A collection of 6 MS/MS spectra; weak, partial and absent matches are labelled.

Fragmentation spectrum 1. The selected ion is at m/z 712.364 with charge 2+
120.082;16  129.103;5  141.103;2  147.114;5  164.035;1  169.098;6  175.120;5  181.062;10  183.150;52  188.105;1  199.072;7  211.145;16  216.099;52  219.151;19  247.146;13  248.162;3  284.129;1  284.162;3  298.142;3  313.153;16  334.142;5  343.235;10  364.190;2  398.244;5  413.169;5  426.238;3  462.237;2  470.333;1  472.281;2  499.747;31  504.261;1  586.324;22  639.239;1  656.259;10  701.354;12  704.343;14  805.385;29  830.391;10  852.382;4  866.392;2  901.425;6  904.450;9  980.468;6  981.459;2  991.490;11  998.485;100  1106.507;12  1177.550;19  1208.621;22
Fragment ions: 147.114: y1 | 343.235: y3 | 472.281: y4 | 586.324: y5 | 701.354: y6 | 830.391: y7 | 901.425: y8 | 998.485: y9 | 499.747: y9++ | 1208.621: y11 | 216.099: b2 | 313.153: b3 | 426.238: b4 | 129.103: y1-H2O | 980.468: y9-H2O | 981.459: y9-NH3 | 199.072: b2-NH3 | 188.105: a2 | 398.244: a4 | 141.103: PA-CO internal | 169.098: PA internal | 183.150: PI-CO internal | 211.145: PI internal | 298.142: PAE internal | 413.169: PAEN[+0.9840] internal | 656.259: PAEN[+0.9840]NE internal
Proposed peptide: SQPIPAEN[+0.9840]NEPVK
Est. probability: 0.95
Modified residues: deamidation on N8 | Elemental formula: C61H98N16O23 | Intensity explained: 69% | Cleavages seen: 10 of 12 | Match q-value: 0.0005 | Observed mass: 1422.713 Da

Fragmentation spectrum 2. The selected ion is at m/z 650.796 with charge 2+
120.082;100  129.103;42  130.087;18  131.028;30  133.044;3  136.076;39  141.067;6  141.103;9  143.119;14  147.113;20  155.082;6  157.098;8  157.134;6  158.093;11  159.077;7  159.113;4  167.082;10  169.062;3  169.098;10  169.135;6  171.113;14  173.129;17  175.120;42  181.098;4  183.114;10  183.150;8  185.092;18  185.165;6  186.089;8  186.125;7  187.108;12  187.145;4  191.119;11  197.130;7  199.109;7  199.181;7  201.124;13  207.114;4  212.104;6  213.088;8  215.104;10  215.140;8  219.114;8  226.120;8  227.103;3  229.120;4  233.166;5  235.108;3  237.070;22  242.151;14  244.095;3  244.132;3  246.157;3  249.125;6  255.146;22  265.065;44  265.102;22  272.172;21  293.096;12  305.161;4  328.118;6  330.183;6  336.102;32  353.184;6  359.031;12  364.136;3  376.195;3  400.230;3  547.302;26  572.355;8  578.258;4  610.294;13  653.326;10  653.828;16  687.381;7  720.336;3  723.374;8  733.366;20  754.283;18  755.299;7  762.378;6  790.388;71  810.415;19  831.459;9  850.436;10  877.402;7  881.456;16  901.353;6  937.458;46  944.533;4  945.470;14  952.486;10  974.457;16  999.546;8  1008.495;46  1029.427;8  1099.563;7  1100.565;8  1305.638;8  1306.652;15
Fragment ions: no ion series assigned
Proposed peptide: not identified
Observed mass: 1299.577 Da

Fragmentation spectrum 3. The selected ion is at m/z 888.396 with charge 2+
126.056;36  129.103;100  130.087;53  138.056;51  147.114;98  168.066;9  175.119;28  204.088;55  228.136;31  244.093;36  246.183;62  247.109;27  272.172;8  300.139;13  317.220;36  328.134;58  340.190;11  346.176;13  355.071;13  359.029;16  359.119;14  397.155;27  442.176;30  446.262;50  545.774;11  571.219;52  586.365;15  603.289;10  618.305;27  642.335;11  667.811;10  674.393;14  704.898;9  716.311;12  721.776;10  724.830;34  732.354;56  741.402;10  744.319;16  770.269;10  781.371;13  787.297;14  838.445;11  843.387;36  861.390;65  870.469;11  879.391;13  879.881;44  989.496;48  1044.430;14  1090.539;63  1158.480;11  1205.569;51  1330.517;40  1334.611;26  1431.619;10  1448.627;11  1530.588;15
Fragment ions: 147.114: y1 | 246.183: y2 | 317.220: y3 | 446.262: y4 | 618.305: y6 | 732.354: y7 | 861.390: y8 | 989.496: y9 | 1090.539: y10 | 545.774: y10++ | 1205.569: y11 | 603.289: y11++ | 1334.611: y12 | 667.811: y12++ | 724.830: y13++ | 781.371: y14++ | 328.134: b3 | 442.176: b4 | 571.219: b5 | 787.297: b7 | 1044.430: b9 | 1158.480: b10 | 1330.517: b12 | 1530.588: b14 | 129.103: y1-H2O | 130.087: y1-NH3 | 843.387: y8-H2O | 1431.619: y13-NH3 | 716.311: y13-NH3++ | 770.269: b7-NH3 | 721.776: b13-NH3++ | 300.139: a3 | 879.391: p-H2O++ | 879.881: p-NH3++ | 228.136: LN internal | 244.093: NE internal | 359.119: NED internal
Proposed peptide: C[+39.9949]ALNEDTKENGDEAVK
Est. probability: 0.75
Alternative assignments: other [0.25]
Observed mass: 1774.777 Da

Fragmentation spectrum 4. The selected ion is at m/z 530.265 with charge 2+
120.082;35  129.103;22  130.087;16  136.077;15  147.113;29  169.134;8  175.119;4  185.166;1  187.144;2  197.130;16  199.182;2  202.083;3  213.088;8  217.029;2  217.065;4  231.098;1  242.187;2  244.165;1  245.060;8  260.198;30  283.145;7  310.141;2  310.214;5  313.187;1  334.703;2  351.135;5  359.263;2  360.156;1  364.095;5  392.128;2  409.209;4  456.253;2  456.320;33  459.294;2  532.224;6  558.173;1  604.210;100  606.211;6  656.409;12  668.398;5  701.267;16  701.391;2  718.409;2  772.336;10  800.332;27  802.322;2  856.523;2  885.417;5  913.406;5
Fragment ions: 147.113: y1 | 260.198: y2 | 359.263: y3 | 456.320: y4 | 668.398: y6 | 334.703: y6++ | 245.060: b2 | 392.128: b3 | 604.210: b5 | 701.267: b6 | 800.332: b7 | 913.406: b8 | 129.103: y1-H2O | 130.087: y1-NH3 | 242.187: y2-H2O | 217.065: a2 | 772.336: a7 | 885.417: a8 | 169.134: PV-CO internal | 197.130: PV internal | 213.088: PD internal | 310.141: PDP internal | 310.214: PVI internal | 360.156: FPD internal | 409.209: PDPV internal | 120.082: imm. F
Proposed peptide: M[+15.9949]D[-18.0106]FPDPVIK
Est. probability: 0.90
Modified residues: oxidation on M1 and dehydration on D2 | Elemental formula: C49H74N10O14S | Intensity explained: 82% | Cleavages seen: 6 of 8 | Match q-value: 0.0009 | Observed mass: 1058.515 Da

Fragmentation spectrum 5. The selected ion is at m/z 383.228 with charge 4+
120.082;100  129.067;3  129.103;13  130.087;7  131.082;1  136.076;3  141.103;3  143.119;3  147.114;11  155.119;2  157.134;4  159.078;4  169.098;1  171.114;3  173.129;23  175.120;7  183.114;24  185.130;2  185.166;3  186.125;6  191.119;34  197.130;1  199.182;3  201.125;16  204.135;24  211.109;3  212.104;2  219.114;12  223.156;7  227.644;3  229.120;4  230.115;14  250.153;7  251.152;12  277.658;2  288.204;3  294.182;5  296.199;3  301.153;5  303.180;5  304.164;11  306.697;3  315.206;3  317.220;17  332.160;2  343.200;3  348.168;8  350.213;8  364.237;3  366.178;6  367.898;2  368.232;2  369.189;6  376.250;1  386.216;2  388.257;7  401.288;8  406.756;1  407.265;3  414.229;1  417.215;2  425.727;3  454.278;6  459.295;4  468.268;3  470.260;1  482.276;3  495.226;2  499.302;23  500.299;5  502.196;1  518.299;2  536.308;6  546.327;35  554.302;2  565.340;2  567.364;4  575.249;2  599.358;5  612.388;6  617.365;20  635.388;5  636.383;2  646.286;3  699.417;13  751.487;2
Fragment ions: 147.114: y1 | 204.135: y2 | 317.220: y3 | 454.278: y4 | 227.644: y4++ | 567.364: y5 | 751.487: y7 | 376.250: y7++ | 251.152: b2 | 366.178: b3 | 495.226: b4 | 425.727: b7++ | 482.276: b8++ | 129.103: y1-H2O | 130.087: y1-NH3 | 186.125: y2-H2O | 348.168: b3-H2O | 332.160: b5-NH3++ | 417.215: b7-NH3++ | 223.156: a2
Proposed peptide: HLDEK[+57.0215]VALLHLGK
Est. probability: 0.70
Alternative assignments: other [0.30]
Observed mass: 1528.883 Da

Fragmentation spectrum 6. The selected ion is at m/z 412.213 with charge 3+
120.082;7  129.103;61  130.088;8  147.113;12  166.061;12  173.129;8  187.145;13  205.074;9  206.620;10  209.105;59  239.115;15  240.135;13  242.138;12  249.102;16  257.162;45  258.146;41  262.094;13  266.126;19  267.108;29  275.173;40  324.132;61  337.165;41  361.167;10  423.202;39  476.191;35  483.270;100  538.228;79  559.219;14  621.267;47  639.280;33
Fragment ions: 147.113: y1 | 275.173: y2 | 206.620: y3++ | 483.270: y4 | 242.138: y4++ | 267.108: b2 | 324.132: b3 | 423.202: b4 | 538.228: b5 | 639.280: b6 | 129.103: y1-H2O | 130.088: y1-NH3 | 257.162: y2-H2O | 258.146: y2-NH3 | 249.102: b2-H2O | 621.267: b6-H2O | 239.115: a2 | 209.105: AH internal | 266.126: HQ internal | 337.165: AHQ internal
Proposed peptide: [+27.9949]-THGVDTLAHQK
Est. probability: 0.90
Modified residues: formylation on the N-terminus | Elemental formula: C52H83N17O18 | Intensity explained: 85% | Cleavages seen: 9 of 10 | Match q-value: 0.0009 | Observed mass: 1233.617 Da

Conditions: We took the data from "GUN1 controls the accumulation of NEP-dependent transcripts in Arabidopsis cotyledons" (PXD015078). The origin of the sample is Arabidopsis thaliana. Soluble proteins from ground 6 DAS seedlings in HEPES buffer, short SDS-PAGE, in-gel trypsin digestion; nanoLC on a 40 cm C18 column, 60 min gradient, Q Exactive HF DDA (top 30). Enzymatic digestion was performed using trypsin.